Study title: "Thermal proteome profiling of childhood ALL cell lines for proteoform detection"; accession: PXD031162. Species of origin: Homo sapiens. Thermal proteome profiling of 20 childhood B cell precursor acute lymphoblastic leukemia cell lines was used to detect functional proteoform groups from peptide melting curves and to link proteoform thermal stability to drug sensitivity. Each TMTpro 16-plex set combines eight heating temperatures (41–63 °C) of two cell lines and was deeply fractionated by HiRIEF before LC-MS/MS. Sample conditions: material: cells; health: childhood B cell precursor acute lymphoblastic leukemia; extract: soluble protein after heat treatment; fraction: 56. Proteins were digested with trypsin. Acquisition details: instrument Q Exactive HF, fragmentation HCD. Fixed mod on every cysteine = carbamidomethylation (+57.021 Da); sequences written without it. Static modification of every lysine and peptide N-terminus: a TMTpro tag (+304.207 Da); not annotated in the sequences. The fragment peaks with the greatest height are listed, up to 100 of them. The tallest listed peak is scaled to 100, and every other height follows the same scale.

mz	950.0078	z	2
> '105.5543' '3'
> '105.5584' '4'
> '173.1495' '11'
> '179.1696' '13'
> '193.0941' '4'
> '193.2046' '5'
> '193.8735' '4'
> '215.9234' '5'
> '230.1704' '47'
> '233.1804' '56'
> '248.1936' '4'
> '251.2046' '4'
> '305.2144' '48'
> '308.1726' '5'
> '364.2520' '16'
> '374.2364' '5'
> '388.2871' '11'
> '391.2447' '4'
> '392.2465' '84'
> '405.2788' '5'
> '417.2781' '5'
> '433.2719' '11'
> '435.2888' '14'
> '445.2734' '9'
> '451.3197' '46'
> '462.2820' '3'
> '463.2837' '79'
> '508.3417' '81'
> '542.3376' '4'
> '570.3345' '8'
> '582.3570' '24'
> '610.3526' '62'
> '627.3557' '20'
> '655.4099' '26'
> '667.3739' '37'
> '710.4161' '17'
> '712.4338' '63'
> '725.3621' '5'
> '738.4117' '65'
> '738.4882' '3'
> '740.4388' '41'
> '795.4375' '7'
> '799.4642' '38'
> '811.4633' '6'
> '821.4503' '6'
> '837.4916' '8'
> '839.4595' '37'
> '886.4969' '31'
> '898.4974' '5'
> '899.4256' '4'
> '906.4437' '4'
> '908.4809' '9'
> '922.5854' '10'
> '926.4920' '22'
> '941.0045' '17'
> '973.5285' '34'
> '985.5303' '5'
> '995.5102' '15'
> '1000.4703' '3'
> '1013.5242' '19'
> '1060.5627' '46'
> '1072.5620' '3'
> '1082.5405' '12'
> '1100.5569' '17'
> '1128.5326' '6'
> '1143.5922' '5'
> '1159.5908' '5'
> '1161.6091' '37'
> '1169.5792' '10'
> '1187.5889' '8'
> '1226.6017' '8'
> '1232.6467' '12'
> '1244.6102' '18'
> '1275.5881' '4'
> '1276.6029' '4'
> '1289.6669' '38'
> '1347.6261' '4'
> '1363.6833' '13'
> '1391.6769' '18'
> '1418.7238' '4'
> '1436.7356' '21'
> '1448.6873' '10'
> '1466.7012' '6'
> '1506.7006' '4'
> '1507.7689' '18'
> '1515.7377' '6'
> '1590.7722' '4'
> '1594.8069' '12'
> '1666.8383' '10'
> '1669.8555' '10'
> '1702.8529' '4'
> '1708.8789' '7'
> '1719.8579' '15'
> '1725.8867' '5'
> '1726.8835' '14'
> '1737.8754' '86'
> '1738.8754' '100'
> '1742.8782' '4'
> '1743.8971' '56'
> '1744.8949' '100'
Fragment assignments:
ion	m/z
intact tag	305.21
a1	364.25
b1	392.25
a2	435.29
b2-H2O	445.27
y1	451.32
b2	463.28
y2	508.34
a3	582.36
b3	610.35
y3	655.41
b4	667.37
a5	710.42
y4	712.43
b5	738.41
y5	799.46
a6	811.46
b6-H2O	821.45
b6	839.46
y6	886.50
a7	898.50
b7-H2O	908.48
b7	926.49
precursor-H2O^2+	941.00
y7	973.53
a8	985.53
b8-H2O	995.51
b8	1013.52
y8	1060.56
a9	1072.56
b9-H2O	1082.54
b9	1100.56
y9-H2O	1143.59
a10	1159.59
y9	1161.61
b10-H2O	1169.58
b10	1187.59
b11-H2O	1226.60
y10	1232.65
b11	1244.61
y11	1289.67
a12	1363.68
b12	1391.68
y12-H2O	1418.72
y12	1436.74
b13	1448.69
y13	1507.77
Likeliest peptide: SAFGATSSSSGFGK, 0.99
PTMs: only the fixed ones; Error: -1.1 ppm; Bond coverage: 13 of 13; Organism: Homo sapiens; Neutral mass: 1898.001 Da; Residues whose order the peaks leave open: none